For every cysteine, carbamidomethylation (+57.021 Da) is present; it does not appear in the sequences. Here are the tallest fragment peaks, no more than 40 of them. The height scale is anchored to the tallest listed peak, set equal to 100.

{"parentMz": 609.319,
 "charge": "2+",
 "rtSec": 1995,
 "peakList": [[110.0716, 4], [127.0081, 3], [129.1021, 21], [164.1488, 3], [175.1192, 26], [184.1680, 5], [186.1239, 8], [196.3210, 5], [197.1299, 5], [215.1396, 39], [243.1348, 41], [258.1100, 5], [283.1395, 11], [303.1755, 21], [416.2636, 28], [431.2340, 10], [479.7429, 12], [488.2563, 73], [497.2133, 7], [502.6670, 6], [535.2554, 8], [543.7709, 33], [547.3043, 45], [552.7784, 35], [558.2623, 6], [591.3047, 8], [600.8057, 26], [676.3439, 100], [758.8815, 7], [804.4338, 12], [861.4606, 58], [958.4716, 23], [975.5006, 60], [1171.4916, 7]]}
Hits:
* LENGKEMLQR: 0.99
Modifications: none
Chemical formula: C50H88N16O17S
Monoisotopic mass: 1216.6234 Da
Matched intensity: 85%
Protein match: HLA class I histocompatibility antigen, alpha chain G (HLA-G, P17693)
Residues: 196-205
Annotated peaks: y1 = 175.1192, y2 = 303.1755, y3 = 416.2636, y4 = 547.3043, y5 = 676.3439, y6 = 804.4338, y7 = 861.4606, y7++ = 431.2340, y8 = 975.5006, y8++ = 488.2563, y9++ = 552.7784, b2 = 243.1348, y8-NH3 = 958.4716, y8-NH3++ = 479.7429, y9-H2O++ = 543.7709, a2 = 215.1396, precursor-NH3++ = 600.8057, internal GK = 186.1239

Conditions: Organism: Homo sapiens. These are HCD spectra.